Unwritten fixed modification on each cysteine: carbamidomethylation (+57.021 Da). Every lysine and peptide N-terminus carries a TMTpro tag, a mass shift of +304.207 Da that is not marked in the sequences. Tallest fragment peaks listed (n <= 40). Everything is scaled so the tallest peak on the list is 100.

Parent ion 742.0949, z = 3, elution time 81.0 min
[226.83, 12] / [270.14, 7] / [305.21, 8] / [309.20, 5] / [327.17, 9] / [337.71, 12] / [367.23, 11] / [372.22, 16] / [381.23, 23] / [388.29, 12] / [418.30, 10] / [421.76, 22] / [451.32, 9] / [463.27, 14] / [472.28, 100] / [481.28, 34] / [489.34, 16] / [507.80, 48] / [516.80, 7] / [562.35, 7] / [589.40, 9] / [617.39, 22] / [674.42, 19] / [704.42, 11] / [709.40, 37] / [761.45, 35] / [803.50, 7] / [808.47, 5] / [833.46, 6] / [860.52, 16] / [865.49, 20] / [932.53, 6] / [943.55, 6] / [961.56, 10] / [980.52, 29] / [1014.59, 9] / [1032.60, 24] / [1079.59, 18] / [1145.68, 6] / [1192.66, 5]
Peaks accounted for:
- 709.40: y3
- 808.47: y4
- 865.49: y5
- 980.52: y6
- 1079.59: y7
- 1192.66: y8
- 418.30: b1
- 489.34: b2
- 617.39: b3
- 674.42: b4
- 761.45: b5
- 860.52: b6
- 961.56: b7
- 1032.60: b8
- 1145.68: b9
- 943.55: b7-H2O
- 1014.59: b8-H2O
- 589.40: a3
- 562.35: int KE
- 704.42: int DGVK
- 305.21: intact tag
ID: LAQGSVTAIVDGVKEE
Estimated confidence: high
Competing matches: none
Modifications: only the fixed ones; Monoisotopic mass: 2223.2608 Da; Share of listed intensity explained: 47%; Bond coverage: 13 of 15; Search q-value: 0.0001; Neutral mass: 2223.263 Da; Residues whose order the peaks leave open: K14-E16

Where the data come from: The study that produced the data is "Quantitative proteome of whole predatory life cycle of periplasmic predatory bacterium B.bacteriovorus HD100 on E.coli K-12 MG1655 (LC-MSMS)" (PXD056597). Sample origin: Bdellovibrio bacteriovorus HD100. Sample details: strain: HD100 and K-12 MG1655; material: cell pellet; genotype: wild type; medium: Ca/HEPES buffer. For digestion, trypsin was used. Mass spectrometer: Orbitrap Fusion Lumos.